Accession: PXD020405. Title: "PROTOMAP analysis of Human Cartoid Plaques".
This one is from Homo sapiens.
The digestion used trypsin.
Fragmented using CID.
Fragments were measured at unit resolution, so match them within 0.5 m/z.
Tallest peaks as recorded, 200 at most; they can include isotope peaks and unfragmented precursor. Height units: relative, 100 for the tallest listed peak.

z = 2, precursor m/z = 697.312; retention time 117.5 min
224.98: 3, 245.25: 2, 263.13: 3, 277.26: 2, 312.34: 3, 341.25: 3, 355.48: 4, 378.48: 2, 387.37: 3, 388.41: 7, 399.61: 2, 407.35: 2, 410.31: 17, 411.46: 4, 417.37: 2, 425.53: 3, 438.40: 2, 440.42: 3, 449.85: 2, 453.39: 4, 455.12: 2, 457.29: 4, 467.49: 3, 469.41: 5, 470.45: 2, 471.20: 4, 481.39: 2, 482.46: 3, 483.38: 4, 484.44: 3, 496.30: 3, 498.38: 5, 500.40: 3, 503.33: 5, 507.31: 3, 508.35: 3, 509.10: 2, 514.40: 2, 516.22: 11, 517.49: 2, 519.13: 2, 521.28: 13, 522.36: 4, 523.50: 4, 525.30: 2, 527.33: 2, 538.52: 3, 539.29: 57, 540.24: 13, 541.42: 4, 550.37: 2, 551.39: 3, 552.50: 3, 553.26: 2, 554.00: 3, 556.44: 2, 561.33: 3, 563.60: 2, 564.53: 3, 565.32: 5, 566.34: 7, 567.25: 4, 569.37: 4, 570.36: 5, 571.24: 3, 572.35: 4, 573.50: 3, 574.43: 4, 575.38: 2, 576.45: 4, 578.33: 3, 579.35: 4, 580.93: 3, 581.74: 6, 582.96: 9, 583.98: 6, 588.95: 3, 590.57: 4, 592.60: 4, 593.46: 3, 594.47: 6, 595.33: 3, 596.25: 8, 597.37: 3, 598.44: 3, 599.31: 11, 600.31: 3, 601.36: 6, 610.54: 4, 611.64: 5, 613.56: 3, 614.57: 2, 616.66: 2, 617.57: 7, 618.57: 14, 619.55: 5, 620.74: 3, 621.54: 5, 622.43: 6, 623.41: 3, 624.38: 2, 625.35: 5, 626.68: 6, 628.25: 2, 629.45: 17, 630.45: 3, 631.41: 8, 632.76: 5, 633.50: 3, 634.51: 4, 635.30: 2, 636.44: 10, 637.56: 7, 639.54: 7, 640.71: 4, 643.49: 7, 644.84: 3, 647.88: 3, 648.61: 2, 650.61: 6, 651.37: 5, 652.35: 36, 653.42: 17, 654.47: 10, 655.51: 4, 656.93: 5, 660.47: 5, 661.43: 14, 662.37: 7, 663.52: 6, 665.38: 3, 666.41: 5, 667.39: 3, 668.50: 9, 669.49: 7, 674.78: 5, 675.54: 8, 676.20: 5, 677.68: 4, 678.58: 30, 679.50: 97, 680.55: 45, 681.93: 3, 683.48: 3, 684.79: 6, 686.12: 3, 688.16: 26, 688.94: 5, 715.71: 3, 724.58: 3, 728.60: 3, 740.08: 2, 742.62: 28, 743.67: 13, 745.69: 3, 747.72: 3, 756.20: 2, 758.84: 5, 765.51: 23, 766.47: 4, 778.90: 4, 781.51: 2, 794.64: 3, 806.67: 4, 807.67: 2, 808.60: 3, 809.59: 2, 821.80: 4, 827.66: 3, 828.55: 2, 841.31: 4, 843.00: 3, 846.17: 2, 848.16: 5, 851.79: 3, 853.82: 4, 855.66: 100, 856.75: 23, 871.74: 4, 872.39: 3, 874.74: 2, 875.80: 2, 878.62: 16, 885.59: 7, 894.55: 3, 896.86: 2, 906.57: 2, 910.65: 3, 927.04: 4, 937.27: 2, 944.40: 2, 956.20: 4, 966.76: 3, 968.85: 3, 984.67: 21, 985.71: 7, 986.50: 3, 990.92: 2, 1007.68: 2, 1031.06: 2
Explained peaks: 410.31 [y3], 411.46 [y3 M+1], 498.38 [b5-H2O], 516.22 [b5], 521.28 [y4-H2O], 522.36 [y4-H2O M+1], 539.29 [y4], 540.24 [y4 M+1], 629.45 [b6], 630.45 [b6 M+1], 652.35 [y5], 653.42 [y5 M+1], 742.62 [b7], 743.67 [b7 M+1], 765.51 [y6], 766.47 [y6 M+1], 855.66 [b8], 856.75 [b8 M+1], 878.62 [y7], 984.67 [b9], 985.71 [b9 M+1]
Possible sequences: {"MGPTELLIEM(+15.99)ED": "35%"}